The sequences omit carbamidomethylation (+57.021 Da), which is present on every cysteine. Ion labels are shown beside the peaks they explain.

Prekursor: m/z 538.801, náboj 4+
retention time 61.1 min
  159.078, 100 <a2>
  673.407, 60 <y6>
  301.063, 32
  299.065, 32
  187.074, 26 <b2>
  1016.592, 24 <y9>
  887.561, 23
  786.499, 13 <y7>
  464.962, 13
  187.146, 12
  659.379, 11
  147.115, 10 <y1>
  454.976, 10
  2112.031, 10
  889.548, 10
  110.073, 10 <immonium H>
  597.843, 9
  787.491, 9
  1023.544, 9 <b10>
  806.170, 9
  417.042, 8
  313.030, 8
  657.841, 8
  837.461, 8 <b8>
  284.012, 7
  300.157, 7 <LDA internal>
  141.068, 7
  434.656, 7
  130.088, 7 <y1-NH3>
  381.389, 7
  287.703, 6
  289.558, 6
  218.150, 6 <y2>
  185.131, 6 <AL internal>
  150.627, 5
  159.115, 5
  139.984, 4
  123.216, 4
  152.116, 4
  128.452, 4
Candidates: {"DASVHTLLDALETLGERLAK": 0.90}
Elemental formula: C93H158N26O32
Calculated mass: 2151.1535 Da
Explained intensity: 52%
Bond coverage: 8 of 19
Taxon: Homo sapiens

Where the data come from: The biological material was derived from Homo sapiens. Proteins were proteolysed with trypsin. Fragmentation: HCD.